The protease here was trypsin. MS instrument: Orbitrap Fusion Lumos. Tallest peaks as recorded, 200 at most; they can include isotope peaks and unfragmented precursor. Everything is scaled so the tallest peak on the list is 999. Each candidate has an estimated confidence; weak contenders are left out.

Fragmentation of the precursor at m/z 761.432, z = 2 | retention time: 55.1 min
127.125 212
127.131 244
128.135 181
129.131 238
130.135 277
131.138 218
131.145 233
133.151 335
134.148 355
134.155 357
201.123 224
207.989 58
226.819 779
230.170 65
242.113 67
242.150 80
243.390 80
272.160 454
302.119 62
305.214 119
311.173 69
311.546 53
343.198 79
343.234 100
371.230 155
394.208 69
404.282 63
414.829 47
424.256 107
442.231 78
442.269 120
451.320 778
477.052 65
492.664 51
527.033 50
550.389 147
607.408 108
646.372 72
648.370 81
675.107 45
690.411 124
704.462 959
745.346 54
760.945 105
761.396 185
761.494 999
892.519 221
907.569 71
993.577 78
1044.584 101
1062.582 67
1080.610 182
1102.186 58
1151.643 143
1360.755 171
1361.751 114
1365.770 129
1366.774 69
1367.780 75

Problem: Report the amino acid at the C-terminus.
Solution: Lysine (K)

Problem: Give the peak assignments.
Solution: y1 451.320 | y2 550.389 | y3 607.408 | y4 704.462 | y6 892.519 | y7 993.577 | y8 1080.610 | y9 1151.643 | b2 201.123 | b3 272.160 | b4 371.230 | b5 442.269 | y8-H2O 1062.582 | b5-H2O 424.256 | a4 343.234 | int(AVA) 242.150 | int(GPGV) 311.173 | tag ion 305.214 | tag reporter 127.125 | tag reporter 127.131 | tag reporter 128.135 | tag reporter 129.131 | tag reporter 130.135 | tag reporter 131.138 | tag reporter 131.145 | tag reporter 133.151 | tag reporter 134.148 | tag reporter 134.155

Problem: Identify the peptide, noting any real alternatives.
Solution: SIAVASTMGPGVK(tmtpro)
Match confidence: very strong, 99%

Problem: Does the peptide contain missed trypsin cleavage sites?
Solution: No missed cleavages.